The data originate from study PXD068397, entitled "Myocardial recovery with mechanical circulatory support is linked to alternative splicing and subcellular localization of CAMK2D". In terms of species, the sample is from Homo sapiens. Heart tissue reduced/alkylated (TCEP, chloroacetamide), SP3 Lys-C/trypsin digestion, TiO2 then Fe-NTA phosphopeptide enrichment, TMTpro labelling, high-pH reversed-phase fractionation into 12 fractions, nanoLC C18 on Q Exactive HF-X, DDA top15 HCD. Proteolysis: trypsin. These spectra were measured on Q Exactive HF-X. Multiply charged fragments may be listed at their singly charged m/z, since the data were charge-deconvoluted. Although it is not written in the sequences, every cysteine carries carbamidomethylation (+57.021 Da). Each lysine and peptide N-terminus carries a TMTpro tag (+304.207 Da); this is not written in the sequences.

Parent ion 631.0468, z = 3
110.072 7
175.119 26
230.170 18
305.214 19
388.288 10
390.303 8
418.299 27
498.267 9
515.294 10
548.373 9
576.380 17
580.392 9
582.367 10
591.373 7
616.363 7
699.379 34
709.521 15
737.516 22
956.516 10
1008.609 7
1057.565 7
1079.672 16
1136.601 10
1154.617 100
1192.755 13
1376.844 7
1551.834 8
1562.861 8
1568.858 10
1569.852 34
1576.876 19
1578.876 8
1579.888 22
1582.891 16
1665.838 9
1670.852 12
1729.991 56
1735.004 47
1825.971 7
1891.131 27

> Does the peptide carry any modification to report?
No, none to report.

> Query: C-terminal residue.
R, that is, arginine.

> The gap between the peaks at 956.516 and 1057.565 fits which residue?
The gap amounts to 101.049; the matching residue is threonine (T) at residue mass 101.048.

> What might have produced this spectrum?
KPTGSLPSPSGVR 99%

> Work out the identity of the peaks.
y1 (175.119), intact tag (305.214), y5-NH3 (498.267), y5 (515.294), y7 (699.379), a1 (709.521), b1 (737.516), y10 (956.516), y11 (1057.565), b5 (1079.672), y12-H2O (1136.601), y12 (1154.617), b6 (1192.755), b8 (1376.844), prec (1891.131)